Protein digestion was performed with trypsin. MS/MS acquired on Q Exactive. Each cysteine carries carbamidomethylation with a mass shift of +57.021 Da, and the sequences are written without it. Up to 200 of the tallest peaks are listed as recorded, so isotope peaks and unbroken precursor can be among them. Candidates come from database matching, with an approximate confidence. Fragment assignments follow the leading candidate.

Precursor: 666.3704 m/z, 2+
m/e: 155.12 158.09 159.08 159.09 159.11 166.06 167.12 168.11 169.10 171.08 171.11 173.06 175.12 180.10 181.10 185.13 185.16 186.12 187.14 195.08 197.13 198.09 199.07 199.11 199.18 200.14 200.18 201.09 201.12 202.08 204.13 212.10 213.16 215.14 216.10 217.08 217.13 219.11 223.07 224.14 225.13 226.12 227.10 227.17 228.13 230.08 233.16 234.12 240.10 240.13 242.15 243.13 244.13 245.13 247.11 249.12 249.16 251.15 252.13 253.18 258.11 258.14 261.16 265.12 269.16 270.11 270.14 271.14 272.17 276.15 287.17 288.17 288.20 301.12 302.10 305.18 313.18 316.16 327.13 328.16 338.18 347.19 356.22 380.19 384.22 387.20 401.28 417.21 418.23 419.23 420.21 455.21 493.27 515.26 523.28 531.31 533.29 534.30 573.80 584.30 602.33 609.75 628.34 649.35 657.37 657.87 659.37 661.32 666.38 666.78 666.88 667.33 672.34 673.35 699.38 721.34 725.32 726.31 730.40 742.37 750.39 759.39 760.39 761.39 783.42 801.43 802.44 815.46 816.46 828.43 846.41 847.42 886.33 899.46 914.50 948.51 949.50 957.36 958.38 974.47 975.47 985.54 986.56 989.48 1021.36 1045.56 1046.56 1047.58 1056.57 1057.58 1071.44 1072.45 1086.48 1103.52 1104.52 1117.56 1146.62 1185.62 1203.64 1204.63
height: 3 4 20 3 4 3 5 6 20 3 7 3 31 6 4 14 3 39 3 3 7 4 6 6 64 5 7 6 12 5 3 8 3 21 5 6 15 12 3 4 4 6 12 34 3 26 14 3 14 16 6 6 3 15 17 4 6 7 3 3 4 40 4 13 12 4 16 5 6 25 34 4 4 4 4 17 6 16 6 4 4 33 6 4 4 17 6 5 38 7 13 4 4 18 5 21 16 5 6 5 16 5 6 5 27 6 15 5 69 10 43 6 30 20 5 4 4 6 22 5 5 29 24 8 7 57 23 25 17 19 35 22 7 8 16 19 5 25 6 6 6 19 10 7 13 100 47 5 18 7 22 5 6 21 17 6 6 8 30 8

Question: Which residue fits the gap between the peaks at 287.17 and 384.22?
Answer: The gap comes to 97.05. The residue that fits is proline (P), residue mass 97.05.

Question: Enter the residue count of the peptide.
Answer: 13 amino acid residues.

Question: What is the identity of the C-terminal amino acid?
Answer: The residue is lysine (K).

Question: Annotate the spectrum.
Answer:
| m/z | ion |
|---|---|
| 276.15 | y2 |
| 347.19 | y3 |
| 418.23 | y4 |
| 531.31 | y5 |
| 659.37 | y6 |
| 730.40 | y7 |
| 948.51 | y9 |
| 1045.56 | y10 |
| 523.28 | y10²⁺ |
| 1146.62 | y11 |
| 573.80 | y11²⁺ |
| 1203.64 | y12 |
| 186.12 | b2 |
| 287.17 | b3 |
| 384.22 | b4 |
| 602.33 | b6 |
| 801.43 | b8 |
| 914.50 | b9 |
| 985.54 | b10 |
| 493.27 | b10²⁺ |
| 1056.57 | b11 |
| 1185.62 | b12 |
| 258.14 | y2-H2O |
| 168.11 | b2-H2O |
| 169.10 | b2-NH3 |
| 269.16 | b3-H2O |
| 270.14 | b3-NH3 |
| 783.42 | b8-H2O |
| 657.37 | parent-H2O²⁺ |
| 159.08 | internal GT |
| 171.11 | internal TP-CO |
| 181.10 | internal TP-H2O |
| 185.13 | internal IA |
| 199.11 | internal TP |
| 201.09 | internal AE |
| 217.13 | internal PF-CO |
| 219.11 | internal FA |
| 242.15 | internal QI |
| 245.13 | internal PF |
| 271.14 | internal AAQ |
| 313.18 | internal AQI |
| 316.16 | internal PFA |
| 387.20 | internal PFAA |
| 417.21 | internal TPFA |
| 515.26 | internal PFAAQ |
| 628.34 | internal PFAAQI |
| 288.17 | b3 M+1 |
| 419.23 | y4 M+1 |
| 657.87 | parent-H2O²⁺ M+1 |
| 802.44 | b8 M+1 |
| 1046.56 | y10 M+1 |
| 1057.58 | b11 M+1 |

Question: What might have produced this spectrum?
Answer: {"KGTPFAAQIAAEK": "99%"}